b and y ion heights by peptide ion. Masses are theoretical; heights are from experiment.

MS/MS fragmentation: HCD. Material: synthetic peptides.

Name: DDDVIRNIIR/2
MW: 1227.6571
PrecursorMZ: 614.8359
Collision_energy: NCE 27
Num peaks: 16
175.12 30 y1
231.06 2 b2
288.20 3 y2
336.22 2 y5^2
346.09 8 b3
392.76 2 y6^2
442.30 65 y7^2
445.16 5 b4
499.81 100 y8^2
515.33 5 y4
557.32 71 y9^2
671.43 2 y5
714.34 3 b6
828.38 3 b7
941.47 7 b8
1054.55 27 b9

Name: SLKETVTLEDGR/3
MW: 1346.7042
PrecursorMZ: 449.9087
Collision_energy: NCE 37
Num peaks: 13
175.12 18 y1
201.12 10 b2
232.14 100 y2
329.22 3 b3
347.17 36 y3
458.26 15 b4
476.21 61 y4
559.31 23 b5
589.29 38 y5
658.38 6 b6
690.34 28 y6
759.42 2 b7
890.46 1 y8

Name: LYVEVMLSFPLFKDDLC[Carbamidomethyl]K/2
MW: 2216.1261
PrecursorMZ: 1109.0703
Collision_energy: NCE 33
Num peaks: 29
147.11 4 y1
277.15 66 b2
307.14 21 y2
376.22 28 b3
420.23 7 y3
505.27 47 b4
535.25 14 y4
568.29 4 y9^2
604.33 26 b5
641.83 2 y10^2
650.28 19 y5
735.37 16 b6
741.89 2 y12^2
778.38 24 y6
807.41 5 y13^2
848.46 4 b7
856.94 1 y14^2
921.46 4 y15^2
925.44 21 y7
935.49 1 b8
971.00 7 y16^2
1038.53 4 y8
1135.58 100 y9
1282.65 37 y10
1369.68 50 y11
1482.77 26 y12
1613.81 22 y13
1712.88 5 y14
1841.92 2 y15

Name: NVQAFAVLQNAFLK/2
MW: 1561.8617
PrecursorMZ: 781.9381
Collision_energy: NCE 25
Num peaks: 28
147.11 18 y1
214.12 45 b2
260.20 15 y2
342.18 67 b3
407.27 23 y3
413.21 72 b4
478.30 11 y4
502.30 2 y9^2
560.28 24 b5
575.83 3 y10^2
592.35 29 y5
631.32 30 b6
675.38 32 y12^2
720.40 51 y6
724.92 2 y13^2
730.39 29 b7
833.49 100 y7
843.47 12 b8
932.56 78 y8
971.53 2 b9
1003.59 100 y9
1085.57 2 b10
1150.66 99 y10
1156.61 8 b11
1221.70 82 y11
1303.68 3 b12
1349.76 42 y12
1416.76 2 b13

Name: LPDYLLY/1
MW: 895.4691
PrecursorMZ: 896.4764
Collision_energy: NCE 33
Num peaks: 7
211.14 6 b2
295.17 5 y2
326.17 31 b3
489.23 100 b4
602.32 51 b5
715.40 8 b6
783.39 4 y6

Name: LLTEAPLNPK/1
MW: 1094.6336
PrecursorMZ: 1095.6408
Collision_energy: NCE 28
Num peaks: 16
147.11 1 y1
227.18 3 b2
244.17 8 y2
328.22 3 b3
358.21 19 y3
457.27 4 b4
528.30 18 b5
568.35 100 y5
625.36 8 b6
639.38 28 y6
738.44 8 b7
768.43 5 y7
852.48 19 b8
869.47 9 y8
949.54 1 b9
982.56 2 y9

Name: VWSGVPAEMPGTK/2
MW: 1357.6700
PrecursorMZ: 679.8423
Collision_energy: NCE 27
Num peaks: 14
286.15 22 b2
373.19 3 b3
402.23 20 y4
415.71 6 y8^2
430.21 12 b4
529.28 12 b5
533.28 5 y5
630.31 1 y12^2
662.32 2 y6
733.35 2 y7
830.41 100 y8
929.48 3 y9
986.50 9 y10
1073.53 42 y11